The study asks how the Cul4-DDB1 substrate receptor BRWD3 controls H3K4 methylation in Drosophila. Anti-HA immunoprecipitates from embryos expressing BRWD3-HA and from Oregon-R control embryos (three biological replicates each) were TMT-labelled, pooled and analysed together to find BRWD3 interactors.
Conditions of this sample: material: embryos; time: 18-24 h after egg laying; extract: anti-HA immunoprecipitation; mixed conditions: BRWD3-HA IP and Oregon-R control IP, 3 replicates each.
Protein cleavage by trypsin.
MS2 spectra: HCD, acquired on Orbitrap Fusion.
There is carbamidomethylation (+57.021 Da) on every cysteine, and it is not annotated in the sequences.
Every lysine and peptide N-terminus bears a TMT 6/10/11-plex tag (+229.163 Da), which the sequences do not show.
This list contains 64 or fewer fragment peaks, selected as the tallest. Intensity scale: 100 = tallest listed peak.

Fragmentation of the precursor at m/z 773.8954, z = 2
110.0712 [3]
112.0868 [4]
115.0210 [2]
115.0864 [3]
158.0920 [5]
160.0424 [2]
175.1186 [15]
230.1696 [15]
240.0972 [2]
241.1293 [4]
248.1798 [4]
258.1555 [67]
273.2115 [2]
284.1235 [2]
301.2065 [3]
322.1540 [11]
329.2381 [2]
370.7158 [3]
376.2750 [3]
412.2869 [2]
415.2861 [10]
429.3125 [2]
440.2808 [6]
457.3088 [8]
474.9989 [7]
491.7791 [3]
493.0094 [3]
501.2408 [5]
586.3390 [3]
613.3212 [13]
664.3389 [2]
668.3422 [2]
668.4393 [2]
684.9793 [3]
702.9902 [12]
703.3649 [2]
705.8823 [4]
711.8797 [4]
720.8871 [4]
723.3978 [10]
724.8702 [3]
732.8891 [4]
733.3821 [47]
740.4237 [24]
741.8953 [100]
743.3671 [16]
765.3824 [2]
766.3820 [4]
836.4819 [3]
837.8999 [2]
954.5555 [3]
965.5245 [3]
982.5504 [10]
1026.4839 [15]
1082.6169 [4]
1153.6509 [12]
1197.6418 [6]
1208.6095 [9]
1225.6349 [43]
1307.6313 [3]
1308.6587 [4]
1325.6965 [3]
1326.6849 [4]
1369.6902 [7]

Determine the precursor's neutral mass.
1545.776 Da, i.e. (m/z − 1.00728) × 2.

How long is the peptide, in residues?
Residue count: 11.

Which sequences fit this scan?
ARPADIEQDM[Oxidation]R (prob. 99%)

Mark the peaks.
imm. R-NH3 112.0868
y1-NH3 158.0920
y1 175.1186
tag ion 230.1696
y2-CH4SO 258.1555
a1 273.2115
int. PAD 284.1235
b1 301.2065
y2 322.1540
b5++ 370.7158
a2 429.3125
b2-NH3 440.2808
b2 457.3088
b7++ 491.7791
y4-CH4SO 501.2408
b9++ 613.3212
b5-NH3 723.3978
b5 740.4237
prec-CH4SO++ 741.8953
y6-CH4SO 743.3671
prec-NH3++ 765.3824
b6-NH3 836.4819
a7 954.5555
b7-NH3 965.5245
b7 982.5504
y9-CH4SO 1026.4839
a9 1197.6418
b9-NH3 1208.6095
b9 1225.6349

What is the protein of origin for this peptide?
Protein hu-li tai shao (hts, Q02645), residues 25 to 35.

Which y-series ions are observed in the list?
y1 and y2.

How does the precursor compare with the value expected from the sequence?
We calculate m/z 773.8959, so the error is -0.6 ppm.